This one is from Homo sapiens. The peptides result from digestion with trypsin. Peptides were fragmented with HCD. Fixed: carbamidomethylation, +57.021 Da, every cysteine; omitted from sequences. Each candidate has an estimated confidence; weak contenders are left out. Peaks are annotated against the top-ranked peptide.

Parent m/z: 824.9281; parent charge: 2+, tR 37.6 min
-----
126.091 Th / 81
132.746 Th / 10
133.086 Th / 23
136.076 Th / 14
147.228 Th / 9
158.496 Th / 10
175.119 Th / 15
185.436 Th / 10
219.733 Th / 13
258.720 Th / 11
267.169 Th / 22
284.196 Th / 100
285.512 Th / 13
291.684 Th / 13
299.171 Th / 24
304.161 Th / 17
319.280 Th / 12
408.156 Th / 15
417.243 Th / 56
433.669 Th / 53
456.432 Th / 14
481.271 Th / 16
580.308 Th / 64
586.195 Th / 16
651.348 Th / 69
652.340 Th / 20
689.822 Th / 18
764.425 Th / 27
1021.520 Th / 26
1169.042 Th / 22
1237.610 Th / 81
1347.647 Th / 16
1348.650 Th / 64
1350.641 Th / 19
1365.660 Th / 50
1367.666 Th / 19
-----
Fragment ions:
y1+ +R	175.119
y2+ +E	304.161
y3+ +L	417.243
y4+ +Y	580.308
y5+ +A	651.348
y6+ +L	764.425
y8+ +QE	1021.520
y10+ +SE	1237.610
y11+ +Q	1365.660
b2+ +[Acetyl]-IK	284.196
y11-H2O+	1347.647
y11-NH3+	1348.650
b2-NH3+	267.169
b4-H2O+	481.271
immonium Y	136.076
Candidates:
1. [Acetyl]-IKQSEQELAYLER, 98%
Modified residues: acetylation on the N-terminus
Mass error: -3.1 ppm
Explained intensity: 60%
Source protein: RNA-binding protein 6 (RBM6, P78332)
Species: Homo sapiens
Order not shown by the fragments: I1-K2, S4-E5, Q6-E7